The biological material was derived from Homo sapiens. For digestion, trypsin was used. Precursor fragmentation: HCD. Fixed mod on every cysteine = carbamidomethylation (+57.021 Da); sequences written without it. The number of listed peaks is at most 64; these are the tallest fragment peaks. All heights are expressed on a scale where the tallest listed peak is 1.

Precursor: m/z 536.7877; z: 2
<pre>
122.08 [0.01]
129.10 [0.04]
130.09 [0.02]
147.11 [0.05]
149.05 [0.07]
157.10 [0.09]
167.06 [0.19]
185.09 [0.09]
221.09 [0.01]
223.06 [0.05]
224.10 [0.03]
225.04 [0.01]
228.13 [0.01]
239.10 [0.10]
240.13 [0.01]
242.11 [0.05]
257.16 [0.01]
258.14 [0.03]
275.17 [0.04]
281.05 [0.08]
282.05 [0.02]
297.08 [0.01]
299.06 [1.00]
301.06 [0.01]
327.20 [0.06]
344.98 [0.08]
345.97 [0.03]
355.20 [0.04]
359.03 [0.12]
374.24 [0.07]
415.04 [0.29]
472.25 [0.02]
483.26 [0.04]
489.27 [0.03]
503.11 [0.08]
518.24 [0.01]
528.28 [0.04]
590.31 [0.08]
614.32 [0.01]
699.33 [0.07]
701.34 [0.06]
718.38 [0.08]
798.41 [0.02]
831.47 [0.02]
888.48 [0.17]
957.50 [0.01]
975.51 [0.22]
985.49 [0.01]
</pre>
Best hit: PSGLQTDVQK, 99%
PTMs: none; Molecular formula: C45H77N13O17; Precursor error: +4.5 ppm; Explained intensity: 37%; Bond coverage: 9 of 9; Protein: Integrator complex subunit 14 (INTS14, Q96SY0); Protein positions: 409-418; Organism: Homo sapiens; Observed mass: 1071.561 Da
Peak annotations:
ion	m/z
y(9)	975.51
y(8)	888.48
a(2)	157.10
b(2)	185.09
y(5)	590.31
y(6)	718.38
b(7)	699.33
y(3)	374.24
a(4)	327.20
y(6)-NH3	701.34
b(3)	242.11
y(1)	147.11
y(2)	275.17
b(4)	355.20
y(1)-H2O	129.10
b(5)	483.26
y(2)-NH3	258.14
b(3)-H2O	224.10
y(4)	489.27
y(1)-NH3	130.09
y(2)-H2O	257.16
y(9)-H2O	957.50